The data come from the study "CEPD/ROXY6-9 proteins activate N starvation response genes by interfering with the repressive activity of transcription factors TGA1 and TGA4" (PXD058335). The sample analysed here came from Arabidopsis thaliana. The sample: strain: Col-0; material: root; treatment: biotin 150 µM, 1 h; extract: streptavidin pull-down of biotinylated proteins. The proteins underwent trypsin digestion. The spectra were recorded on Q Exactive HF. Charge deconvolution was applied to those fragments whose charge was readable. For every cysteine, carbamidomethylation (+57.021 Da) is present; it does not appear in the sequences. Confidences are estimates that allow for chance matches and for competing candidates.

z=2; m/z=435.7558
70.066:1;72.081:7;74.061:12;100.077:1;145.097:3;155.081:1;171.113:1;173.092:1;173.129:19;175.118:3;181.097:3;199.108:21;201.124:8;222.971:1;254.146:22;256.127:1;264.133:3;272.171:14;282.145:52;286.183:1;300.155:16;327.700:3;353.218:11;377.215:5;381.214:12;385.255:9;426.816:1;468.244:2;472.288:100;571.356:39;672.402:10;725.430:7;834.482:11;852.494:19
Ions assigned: y(1) (175.118), y(2) (272.171), y(3) (385.255), y(4) (472.288), y(5) (571.356), y(5)++ (286.183), y(6) (672.402), b(2) (199.108), b(3) (300.155), y(6)-H2O++ (327.700), y(7)-H2O (725.430), b(2)-H2O (181.097), b(3)-H2O (282.145), b(4)-H2O (381.214), b(5)-H2O (468.244), a(1) (100.077), a(2) (171.113), internal AT-CO (145.097), internal AT-H2O (155.081), internal AT (173.092), internal TV-CO (173.129), internal TV (201.124), immonium P (70.066), immonium V (72.081), immonium T (74.061)
Proposed peptide: (+27.99)-VATVSLPR
Estimated confidence: 90%
Molecular formula: C38H67N11O12
Monoisotopic mass: 869.4971 Da
Precursor mass error: -0.0 ppm
Matched intensity: 82%
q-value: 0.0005
Source protein: Trypsin (P00761)
Measured neutral mass: 869.497 Da
Order not fixed by the main ion series: V1-A2